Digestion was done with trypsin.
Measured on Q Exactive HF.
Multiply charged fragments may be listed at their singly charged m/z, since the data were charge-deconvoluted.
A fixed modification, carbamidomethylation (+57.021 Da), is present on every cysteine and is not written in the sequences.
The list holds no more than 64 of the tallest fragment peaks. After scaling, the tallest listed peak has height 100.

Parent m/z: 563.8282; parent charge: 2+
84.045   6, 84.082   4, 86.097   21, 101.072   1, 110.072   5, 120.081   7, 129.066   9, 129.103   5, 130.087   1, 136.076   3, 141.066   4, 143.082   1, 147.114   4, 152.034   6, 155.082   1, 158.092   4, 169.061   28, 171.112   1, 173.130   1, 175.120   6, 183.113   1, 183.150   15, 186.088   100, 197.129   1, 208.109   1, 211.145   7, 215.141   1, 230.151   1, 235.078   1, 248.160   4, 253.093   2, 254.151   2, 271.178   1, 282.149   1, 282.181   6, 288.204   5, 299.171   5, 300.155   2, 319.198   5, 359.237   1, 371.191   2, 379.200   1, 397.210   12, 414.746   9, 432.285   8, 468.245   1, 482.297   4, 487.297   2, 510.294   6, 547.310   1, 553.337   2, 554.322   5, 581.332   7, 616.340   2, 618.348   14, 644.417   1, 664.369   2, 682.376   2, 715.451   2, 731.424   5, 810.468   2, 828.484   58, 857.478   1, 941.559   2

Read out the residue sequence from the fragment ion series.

Given a precursor m/z of 563.8282 and a charge of 2+, the neutral mass equals 1125.642 Da.

y series read C-terminus first; origin at water plus a proton (19.018):
y1 147.114: +128.096 = K
y2 248.160: +101.046 = T
y3 319.198: +71.038 = A
y4 432.285: +113.087 = L/I
y5 547.310: +115.025 = D
y6 618.348: +71.038 = A
y7 731.424: +113.076 = L/I
y8 828.484: +97.060 = P
y9 941.559: +113.075 = L/I
Subtract the last y ion from the whole peptide (MH+): 185.09 = a gap, perhaps A + N, or G + Q

Start at 1.007 (a proton) and follow the b series from the N-terminus:
b2 186.088: +185.081 = a gap, perhaps A + N, or G + Q
b3 299.171: +113.083 = L/I

The steps fix {185.081}LPLADLATK, where a mass stands for residues that they leave open. Mass does not tell L from I, so L stands for either.

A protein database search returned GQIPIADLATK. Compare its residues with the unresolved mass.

GQ weighs 185.080, for the gap of 185.081.
Its calculated mass is 1125.639 Da, and the precursor gives 1125.642.

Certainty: high
Explained peaks: Imm-Q-NH3 = 84.05 | Imm-K-NH3 = 84.08 | Imm-L/I = 86.10 | Imm-Q = 101.07 | y1-H2O = 129.10 | y1-NH3 = 130.09 | y1 = 147.11 | a2 = 158.09 | b2-NH3 = 169.06 | internal-IP-CO = 183.15 | b2 = 186.09 | internal-IP = 211.15 | y2-H2O = 230.15 | y2 = 248.16 | a3 = 271.18 | b3-NH3 = 282.15 | internal-PIA = 282.18 | b3 = 299.17 | internal-IAD = 300.16 | y3 = 319.20 | internal-ADLA = 371.19 | b4-NH3 = 379.20 | internal-PIAD = 397.21 | y8++ = 414.75 | y4 = 432.29 | internal-PIADL = 510.29 | y5 = 547.31 | internal-PIADLA = 581.33 | y6 = 618.35 | y7 = 731.42 | y8-H2O = 810.47 | y8 = 828.48 | y9 = 941.56